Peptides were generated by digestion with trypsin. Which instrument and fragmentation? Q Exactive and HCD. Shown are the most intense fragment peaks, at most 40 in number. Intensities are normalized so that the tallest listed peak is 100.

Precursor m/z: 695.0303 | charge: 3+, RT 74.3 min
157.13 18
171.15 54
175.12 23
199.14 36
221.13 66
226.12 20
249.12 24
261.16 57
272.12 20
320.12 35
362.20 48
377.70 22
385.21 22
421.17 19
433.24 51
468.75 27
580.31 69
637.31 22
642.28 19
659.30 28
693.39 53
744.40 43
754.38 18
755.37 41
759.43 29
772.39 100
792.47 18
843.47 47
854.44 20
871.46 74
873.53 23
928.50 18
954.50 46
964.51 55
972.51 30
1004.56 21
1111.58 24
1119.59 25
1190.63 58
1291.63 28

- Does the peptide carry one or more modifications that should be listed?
  No, there is none to report.

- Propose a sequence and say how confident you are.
  1. QTDRGTLVTFGDVLFATNK (confident, 99%)

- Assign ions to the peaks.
  261.16	y2 +NK
362.20	y3 +T
433.24	y4 +A
580.31	y5 +F
693.39	y6 +L
792.47	y7 +V
964.51	y9 +GD
1111.58	y10 +F
659.30	b6
772.39	b7 +L
871.46	b8 +V
972.51	b9 +T
1119.59	b10 +F
1291.63	b12 +GD
642.28	b6-NH3
754.38	b7-H2O
755.37	b7-NH3
377.70	b7-H2O++
854.44	b8-NH3
954.50	b9-H2O
637.31	b12-H2O++
744.40	a7
843.47	a8
221.13	internal-TF-CO
249.12	internal-TF
272.12	internal-GDV
320.12	internal-FGD
385.21	internal-GDVL
421.17	internal-TFGD

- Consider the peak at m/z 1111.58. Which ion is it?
  For m/z 1111.58, the assignment is y10: the last 10 residues (FGDVLFATNK), charge 1+.